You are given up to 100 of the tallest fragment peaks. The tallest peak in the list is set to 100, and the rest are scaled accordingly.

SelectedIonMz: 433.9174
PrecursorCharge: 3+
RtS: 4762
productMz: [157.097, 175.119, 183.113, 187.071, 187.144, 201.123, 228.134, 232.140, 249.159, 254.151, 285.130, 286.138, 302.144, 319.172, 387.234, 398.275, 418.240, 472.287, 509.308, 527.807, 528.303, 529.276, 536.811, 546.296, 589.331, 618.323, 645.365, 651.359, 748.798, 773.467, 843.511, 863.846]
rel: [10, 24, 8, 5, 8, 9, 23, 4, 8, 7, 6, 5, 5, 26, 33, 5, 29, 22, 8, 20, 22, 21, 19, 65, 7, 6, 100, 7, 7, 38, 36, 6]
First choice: AGVEGIKVQVSGR
Conf.: firm
Could also be: n/a
Modifications: none; Molecular formula: C55H98N18O18; Monoisotopic mass: 1298.7306 Da; Error: -0.2 ppm; Share of listed intensity explained: 76%; Backbone bonds with an ion: 9 of 12; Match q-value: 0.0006; Observed mass: 1298.730 Da
Assigned peaks: 157.097 = GV internal; 175.119 = y1; 187.071 = EG internal; 228.134 = b3; 232.140 = y2; 286.138 = GVE internal; 302.144 = y3-NH3; 319.172 = y3; 387.234 = y7++; 398.275 = GIKV internal; 418.240 = y4; 472.287 = y9++; 527.807 = y10-H2O++; 529.276 = y5-NH3; 536.811 = y10++; 546.296 = y5; 645.365 = y6; 773.467 = y7

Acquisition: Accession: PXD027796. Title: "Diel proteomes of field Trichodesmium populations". Sample conditions: organism: Trichodesmium; material: colonies of mixed morphology; setting: open ocean surface, subtropical Atlantic; extract: SDS protein extract, tryptic digest. The digest was prepared with trypsin. The instrument was Q Exactive HF.